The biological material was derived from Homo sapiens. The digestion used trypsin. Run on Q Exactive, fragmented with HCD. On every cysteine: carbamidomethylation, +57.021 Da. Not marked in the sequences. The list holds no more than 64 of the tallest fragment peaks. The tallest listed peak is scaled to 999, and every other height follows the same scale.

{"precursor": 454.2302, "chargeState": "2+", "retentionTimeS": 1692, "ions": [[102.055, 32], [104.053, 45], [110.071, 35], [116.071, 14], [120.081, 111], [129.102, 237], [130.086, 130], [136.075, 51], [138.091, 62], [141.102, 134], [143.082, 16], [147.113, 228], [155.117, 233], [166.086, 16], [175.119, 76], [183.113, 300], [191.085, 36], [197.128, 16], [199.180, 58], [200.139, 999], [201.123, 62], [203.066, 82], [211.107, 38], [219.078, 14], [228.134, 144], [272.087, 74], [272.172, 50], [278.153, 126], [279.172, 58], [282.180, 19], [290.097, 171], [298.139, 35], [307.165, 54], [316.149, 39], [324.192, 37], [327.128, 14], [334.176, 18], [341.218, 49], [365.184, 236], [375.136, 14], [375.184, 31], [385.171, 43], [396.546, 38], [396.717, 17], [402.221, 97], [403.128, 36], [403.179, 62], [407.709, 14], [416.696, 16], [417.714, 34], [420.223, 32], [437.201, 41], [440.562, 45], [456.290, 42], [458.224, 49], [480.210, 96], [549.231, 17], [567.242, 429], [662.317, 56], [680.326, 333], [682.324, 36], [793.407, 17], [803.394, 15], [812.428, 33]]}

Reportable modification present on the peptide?
No.

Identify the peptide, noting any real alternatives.
NLISDSMK
Confidence: 99%

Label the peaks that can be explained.
147.113 -> y1, 278.153 -> y2, 365.184 -> y3, 480.210 -> y4, 567.242 -> y5, 680.326 -> y6, 793.407 -> y7, 228.134 -> b2, 341.218 -> b3, 129.102 -> y1-H2O, 130.086 -> y1-NH3, 549.231 -> y5-H2O, 662.317 -> y6-H2O, 211.107 -> b2-NH3, 324.192 -> b3-NH3, 200.139 -> a2, 183.113 -> IS-H2O internal, 191.085 -> SM-CO internal, 201.123 -> IS internal, 203.066 -> SD internal, 219.078 -> SM internal, 272.087 -> SDS-H2O internal, 290.097 -> SDS internal, 298.139 -> ISD-H2O internal, 316.149 -> ISD internal, 403.179 -> ISDS internal, 104.053 -> imm(M)

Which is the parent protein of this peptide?
DNA-directed RNA polymerase I subunit RPA49 (POLR1E, Q9GZS1), residues 326 to 333.

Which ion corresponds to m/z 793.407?
It is y7 at m/z 793.407: the last 7 residues (LISDSMK), charge 1+.

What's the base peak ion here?
For m/z 200.139, the assignment is a2: the first 2 residues (NL), charge 1+, minus CO.

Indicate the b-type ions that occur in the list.
b2 and b3.